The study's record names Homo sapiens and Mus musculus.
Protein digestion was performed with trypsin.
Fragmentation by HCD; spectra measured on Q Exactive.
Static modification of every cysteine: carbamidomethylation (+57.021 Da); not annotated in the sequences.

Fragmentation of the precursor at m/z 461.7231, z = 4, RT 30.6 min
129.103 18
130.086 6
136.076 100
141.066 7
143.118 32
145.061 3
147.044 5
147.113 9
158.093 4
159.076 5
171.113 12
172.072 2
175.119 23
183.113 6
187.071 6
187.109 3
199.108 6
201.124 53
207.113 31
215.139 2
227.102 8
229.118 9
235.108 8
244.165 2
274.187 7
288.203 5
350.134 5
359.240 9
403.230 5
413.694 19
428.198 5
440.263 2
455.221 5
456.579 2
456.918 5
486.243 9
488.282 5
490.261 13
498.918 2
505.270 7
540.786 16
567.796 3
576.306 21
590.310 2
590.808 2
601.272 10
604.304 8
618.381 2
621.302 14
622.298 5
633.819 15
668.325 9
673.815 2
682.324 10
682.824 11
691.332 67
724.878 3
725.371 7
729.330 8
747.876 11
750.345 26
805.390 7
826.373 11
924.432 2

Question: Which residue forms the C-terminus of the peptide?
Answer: Residue: arginine (R).

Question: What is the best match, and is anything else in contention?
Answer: YADLS(+27.99)DAANRNHEALR, highly likely, 90%

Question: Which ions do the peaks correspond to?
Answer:
* 136.076 = imm(Y)
* 158.093 = y1-NH3
* 159.076 = internal AD-CO
* 175.119 = y1
* 187.071 = internal AD
* 201.124 = internal DL-CO
* 207.113 = a2
* 229.118 = internal DL
* 235.108 = b2
* 288.203 = y2
* 350.134 = b3
* 359.240 = y3
* 488.282 = y4
* 498.918 = y13+++
* 505.270 = y8++
* 540.786 = y9++
* 567.796 = y10-NH3++
* 576.306 = y10++
* 633.819 = y11++
* 682.324 = y12-H2O++
* 682.824 = y12-NH3++
* 691.332 = y12++
* 747.876 = y13++
* 805.390 = y14++
* 826.373 = b15-H2O++

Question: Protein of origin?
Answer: Peripherin (PRPH, P41219, Homo sapiens), residues 291 to 306 (shared; other genes: 1).

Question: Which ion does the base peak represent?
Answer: That's imm(Y) at m/z 136.076, in other words the immonium ion of tyrosine.

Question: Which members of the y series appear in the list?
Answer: y1, y2, y3, y4, y8, y9, y10, y11, y12, y13 and y14.